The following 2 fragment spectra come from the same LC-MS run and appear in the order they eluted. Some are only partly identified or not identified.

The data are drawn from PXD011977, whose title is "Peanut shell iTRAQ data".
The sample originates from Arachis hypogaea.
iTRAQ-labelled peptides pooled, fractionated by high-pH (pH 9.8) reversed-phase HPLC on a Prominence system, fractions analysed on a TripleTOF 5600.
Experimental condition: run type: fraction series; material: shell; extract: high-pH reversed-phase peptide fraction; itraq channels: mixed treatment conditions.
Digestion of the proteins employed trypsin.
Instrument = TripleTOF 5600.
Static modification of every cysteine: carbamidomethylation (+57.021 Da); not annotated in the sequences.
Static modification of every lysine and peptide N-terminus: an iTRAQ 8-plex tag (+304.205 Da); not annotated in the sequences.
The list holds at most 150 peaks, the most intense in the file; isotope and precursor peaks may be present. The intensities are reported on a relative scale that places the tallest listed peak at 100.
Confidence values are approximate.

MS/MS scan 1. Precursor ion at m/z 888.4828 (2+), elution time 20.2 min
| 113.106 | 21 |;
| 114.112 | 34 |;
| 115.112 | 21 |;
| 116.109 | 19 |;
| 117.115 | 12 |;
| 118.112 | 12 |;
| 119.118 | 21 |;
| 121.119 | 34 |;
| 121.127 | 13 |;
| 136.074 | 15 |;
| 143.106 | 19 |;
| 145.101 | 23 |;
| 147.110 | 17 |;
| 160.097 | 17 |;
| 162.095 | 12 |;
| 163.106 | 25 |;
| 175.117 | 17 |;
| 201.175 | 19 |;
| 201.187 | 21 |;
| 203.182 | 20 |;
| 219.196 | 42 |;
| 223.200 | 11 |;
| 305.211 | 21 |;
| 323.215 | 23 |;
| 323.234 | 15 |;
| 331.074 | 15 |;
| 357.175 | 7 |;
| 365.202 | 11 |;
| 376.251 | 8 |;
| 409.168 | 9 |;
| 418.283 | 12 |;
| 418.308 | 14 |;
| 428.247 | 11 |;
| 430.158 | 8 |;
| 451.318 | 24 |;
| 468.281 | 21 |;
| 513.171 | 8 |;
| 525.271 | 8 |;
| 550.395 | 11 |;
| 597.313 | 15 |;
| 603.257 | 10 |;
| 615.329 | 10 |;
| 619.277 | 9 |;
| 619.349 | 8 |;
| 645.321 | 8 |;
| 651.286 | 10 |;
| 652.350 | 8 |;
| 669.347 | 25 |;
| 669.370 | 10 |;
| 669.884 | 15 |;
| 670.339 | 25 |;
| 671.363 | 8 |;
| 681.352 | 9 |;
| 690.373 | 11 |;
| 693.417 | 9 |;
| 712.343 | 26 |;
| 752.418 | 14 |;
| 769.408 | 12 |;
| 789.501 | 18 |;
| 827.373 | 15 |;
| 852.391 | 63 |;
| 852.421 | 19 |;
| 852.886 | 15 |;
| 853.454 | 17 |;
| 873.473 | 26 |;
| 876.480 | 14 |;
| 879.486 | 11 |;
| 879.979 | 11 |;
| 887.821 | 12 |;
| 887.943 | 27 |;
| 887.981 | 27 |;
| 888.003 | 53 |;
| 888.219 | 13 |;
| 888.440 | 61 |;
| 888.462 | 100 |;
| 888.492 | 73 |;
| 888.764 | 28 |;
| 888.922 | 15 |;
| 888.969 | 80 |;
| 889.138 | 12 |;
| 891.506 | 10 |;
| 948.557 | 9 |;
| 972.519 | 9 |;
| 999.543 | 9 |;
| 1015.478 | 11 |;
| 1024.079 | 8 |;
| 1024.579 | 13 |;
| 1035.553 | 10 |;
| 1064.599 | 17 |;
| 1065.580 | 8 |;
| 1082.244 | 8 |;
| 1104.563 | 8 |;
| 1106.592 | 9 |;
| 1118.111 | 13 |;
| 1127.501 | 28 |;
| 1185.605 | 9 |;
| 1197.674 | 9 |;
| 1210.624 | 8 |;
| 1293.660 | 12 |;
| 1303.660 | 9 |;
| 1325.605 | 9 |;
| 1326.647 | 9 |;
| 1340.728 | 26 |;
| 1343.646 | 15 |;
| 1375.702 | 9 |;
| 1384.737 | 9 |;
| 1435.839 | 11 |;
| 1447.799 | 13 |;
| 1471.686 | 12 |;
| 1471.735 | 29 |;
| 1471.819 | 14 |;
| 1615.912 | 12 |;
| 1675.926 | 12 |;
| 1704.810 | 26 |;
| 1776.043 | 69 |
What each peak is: 114.112 (reporter ion) | 121.119 (reporter ion) | 1127.501 (b6) | 712.343 (b3) | 451.318 (y1) | 113.106 (reporter ion) | 115.112 (reporter ion) | 305.211 (intact tag) | 119.118 (reporter ion) | 468.281 (b1) | 116.109 (reporter ion) | 1064.599 (y6) | 136.074 (imm Y) | 597.313 (b2) | 827.373 (b4) | 117.115 (reporter ion) | 118.112 (reporter ion) | 550.395 (y2) | 879.486 (precursor-H2O²⁺) | 1325.605 (b8)
Ranking: {"YEN[Deamidated]DWNVVK": "moderate, 70%"}
Neutral mass: 1774.951 Da

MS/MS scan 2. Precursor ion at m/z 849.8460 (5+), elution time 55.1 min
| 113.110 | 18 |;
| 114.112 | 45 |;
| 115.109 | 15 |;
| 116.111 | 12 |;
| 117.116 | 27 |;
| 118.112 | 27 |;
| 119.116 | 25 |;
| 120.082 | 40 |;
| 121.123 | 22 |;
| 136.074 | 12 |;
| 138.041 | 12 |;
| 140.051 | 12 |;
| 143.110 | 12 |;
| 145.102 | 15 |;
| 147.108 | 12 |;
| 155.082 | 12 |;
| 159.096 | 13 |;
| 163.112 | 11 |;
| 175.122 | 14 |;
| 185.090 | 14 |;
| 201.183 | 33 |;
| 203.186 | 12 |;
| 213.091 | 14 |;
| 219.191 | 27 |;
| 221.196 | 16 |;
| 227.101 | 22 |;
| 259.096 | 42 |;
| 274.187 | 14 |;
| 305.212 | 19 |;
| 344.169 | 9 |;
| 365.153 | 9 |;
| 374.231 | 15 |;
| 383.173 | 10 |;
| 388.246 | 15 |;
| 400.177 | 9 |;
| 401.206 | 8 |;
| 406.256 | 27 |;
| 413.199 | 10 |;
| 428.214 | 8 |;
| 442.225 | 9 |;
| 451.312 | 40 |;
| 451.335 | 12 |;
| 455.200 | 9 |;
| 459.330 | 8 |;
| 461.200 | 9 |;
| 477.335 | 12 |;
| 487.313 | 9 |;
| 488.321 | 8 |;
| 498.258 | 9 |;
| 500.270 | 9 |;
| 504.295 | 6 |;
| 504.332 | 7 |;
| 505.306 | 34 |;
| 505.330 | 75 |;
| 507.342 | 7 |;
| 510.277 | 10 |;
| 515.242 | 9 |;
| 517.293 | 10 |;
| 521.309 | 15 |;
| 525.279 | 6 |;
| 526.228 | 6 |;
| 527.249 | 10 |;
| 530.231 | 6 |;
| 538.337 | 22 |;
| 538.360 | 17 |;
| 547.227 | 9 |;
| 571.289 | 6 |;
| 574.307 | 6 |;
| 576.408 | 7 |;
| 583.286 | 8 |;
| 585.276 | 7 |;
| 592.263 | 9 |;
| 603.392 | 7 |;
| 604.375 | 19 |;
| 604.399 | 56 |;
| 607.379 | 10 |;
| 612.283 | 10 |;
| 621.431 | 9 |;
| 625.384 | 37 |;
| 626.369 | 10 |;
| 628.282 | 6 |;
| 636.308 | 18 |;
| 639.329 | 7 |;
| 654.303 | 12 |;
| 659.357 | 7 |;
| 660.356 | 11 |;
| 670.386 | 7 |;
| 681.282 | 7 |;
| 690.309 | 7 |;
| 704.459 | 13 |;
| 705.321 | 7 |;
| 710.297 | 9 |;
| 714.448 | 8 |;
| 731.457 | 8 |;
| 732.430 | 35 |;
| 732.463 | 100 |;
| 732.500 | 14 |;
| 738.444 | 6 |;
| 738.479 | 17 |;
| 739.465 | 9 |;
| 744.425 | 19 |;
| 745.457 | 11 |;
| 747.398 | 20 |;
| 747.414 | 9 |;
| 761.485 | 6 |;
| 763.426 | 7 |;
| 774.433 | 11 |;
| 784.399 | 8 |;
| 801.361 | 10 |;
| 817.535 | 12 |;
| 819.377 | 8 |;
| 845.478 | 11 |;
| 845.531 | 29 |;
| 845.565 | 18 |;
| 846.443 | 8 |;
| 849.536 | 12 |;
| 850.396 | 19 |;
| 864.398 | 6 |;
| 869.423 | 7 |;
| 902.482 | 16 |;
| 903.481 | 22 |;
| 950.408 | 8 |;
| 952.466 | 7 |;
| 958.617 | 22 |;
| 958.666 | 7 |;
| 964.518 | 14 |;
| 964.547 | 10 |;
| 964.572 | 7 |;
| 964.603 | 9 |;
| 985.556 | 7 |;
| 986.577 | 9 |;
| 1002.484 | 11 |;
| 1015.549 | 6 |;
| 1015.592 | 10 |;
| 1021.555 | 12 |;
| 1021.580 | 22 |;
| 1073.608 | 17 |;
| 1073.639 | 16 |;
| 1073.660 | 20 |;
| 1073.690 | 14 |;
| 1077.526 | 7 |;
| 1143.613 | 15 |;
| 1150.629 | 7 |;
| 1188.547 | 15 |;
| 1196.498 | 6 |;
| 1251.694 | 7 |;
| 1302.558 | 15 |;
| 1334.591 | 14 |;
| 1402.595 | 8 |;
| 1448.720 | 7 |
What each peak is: 732.463 (b4) | 505.330 (b2) | 604.399 (b3) | 114.112 (reporter ion) | 451.312 (y1) | 625.384 (y3) | 732.430 (y11²⁺) | 845.531 (b5) | 118.112 (reporter ion) | 117.116 (reporter ion) | 406.256 (b1) | 119.116 (reporter ion) | 121.123 (reporter ion) | 903.481 (y14-H2O²⁺) | 958.617 (b6) | 1021.580 (y7) | 1073.660 (b7) | 305.212 (intact tag) | 113.110 (reporter ion) | 538.360 (y2) | 738.479 (y4) | 115.109 (reporter ion) | 704.459 (a4) | 477.335 (a2) | 116.111 (reporter ion) | 964.547 (y6) | 607.379 (y3-H2O) | 487.313 (b2-H2O) | 401.206 (int LTEG) | 714.448 (b4-H2O) | 1150.629 (y8) | 1251.694 (y9) | 576.408 (a3)
Ranking: {"TVVQIIDPSNTPNSLGTTFMMDNVLTEGPELSSK as its M+1 isotope": "low, 55%", "TVVQIIDPSNTPNSLGTTFMMDN[Deamidated]VLTEGPELSSK": "very low, 15%", "TVVQIIDPSNTPN[Deamidated]SLGTTFMMDNVLTEGPELSSK": "very low, 10%", "TVVQIIDPSN[Deamidated]TPNSLGTTFMMDNVLTEGPELSSK": "very low, 10%"}
A deamidated peptide is hard to tell from a heavier isotope of the unmodified one.
Neutral mass: 4244.194 Da (M+1 peak)